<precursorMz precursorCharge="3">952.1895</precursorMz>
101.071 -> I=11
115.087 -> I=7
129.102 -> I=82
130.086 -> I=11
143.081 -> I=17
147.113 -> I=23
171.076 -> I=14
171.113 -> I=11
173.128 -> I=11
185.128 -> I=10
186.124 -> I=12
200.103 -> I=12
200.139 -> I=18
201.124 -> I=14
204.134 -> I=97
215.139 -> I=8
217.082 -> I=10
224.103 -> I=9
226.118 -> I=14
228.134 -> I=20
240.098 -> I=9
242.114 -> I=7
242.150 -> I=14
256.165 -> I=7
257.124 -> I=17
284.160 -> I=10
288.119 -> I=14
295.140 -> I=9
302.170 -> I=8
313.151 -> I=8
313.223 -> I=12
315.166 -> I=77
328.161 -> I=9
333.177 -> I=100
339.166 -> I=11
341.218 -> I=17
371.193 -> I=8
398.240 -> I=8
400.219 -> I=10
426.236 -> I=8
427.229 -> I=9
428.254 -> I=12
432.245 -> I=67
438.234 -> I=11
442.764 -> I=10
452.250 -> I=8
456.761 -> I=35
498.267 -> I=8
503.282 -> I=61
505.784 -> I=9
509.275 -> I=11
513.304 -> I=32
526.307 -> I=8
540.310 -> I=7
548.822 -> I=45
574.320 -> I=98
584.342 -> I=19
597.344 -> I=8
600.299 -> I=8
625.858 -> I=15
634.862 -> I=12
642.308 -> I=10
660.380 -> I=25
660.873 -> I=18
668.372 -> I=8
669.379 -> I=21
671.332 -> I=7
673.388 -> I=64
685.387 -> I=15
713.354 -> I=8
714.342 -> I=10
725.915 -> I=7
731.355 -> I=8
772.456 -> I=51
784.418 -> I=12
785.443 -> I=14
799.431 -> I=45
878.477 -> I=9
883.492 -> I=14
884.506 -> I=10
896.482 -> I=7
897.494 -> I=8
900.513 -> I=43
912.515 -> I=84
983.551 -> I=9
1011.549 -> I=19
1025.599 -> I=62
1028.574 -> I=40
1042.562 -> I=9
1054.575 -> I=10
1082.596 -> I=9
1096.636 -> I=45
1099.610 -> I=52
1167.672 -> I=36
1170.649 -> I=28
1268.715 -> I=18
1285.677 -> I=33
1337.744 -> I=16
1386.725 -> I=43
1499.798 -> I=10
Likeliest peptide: KLADSGLNIIAATSLTDAAQQVVAAVEGK [very high, 99%]
Formula: C123H212N34O43
Theoretical neutral mass: 2853.5448 Da
Mass error: +0.7 ppm
Share of listed intensity explained: 85%
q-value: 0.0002
Ion assignments: y(1) = 147.113 | y(2) = 204.134 | y(3) = 333.177 | y(4) = 432.245 | y(5) = 503.282 | y(6) = 574.320 | y(7) = 673.388 | y(8) = 772.456 | y(9) = 900.513 | y(10) = 1028.574 | y(11) = 1099.610 | y(12) = 1170.649 | y(13) = 1285.677 | y(14) = 1386.725 | y(15) = 1499.798 | b(3) = 313.223 | b(4) = 428.254 | b(7) = 685.387 | b(8) = 799.431 | b(8)++ = 400.219 | b(9) = 912.515 | b(9)++ = 456.761 | b(10) = 1025.599 | b(10)++ = 513.304 | b(11) = 1096.636 | b(11)++ = 548.822 | b(12) = 1167.672 | b(12)++ = 584.342 | b(13) = 1268.715 | b(13)++ = 634.862 | b(16)++ = 785.443 | b(18)++ = 878.477 | y(1)-H2O = 129.102 | y(1)-NH3 = 130.086 | y(2)-H2O = 186.124 | y(3)-H2O = 315.166 | y(9)-NH3 = 883.492 | y(10)-NH3 = 1011.549 | y(10)-H2O++ = 505.784 | b(11)-NH3++ = 540.310 | b(13)-H2O++ = 625.858 | b(14)-H2O = 1337.744 | b(14)-H2O++ = 669.379 | b(15)-H2O++ = 725.915 | int. AA-CO = 115.087 | int. AA = 143.081 | int. GL = 171.113 | int. SL-CO = 173.128 | int. LA = 185.128 | int. AQ = 200.103 | int. LN-CO = 200.139 | int. SL = 201.124 | int. LT = 215.139 | int. TD = 217.082 | int. LN = 228.134 | int. VAA = 242.150 | int. IAA = 256.165 | int. QQ = 257.124 | int. TSL-H2O = 284.160 | int. TDA = 288.119 | int. TSL = 302.170 | int. AQQ = 328.161 | int. LNI = 341.218 | int. AAVE = 371.193 | int. GLNI = 398.240 | int. AQQV = 427.229 | imm Q = 101.071

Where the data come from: Digested with trypsin. The measurements used Q Exactive HF as the mass spectrometer and HCD for fragmentation.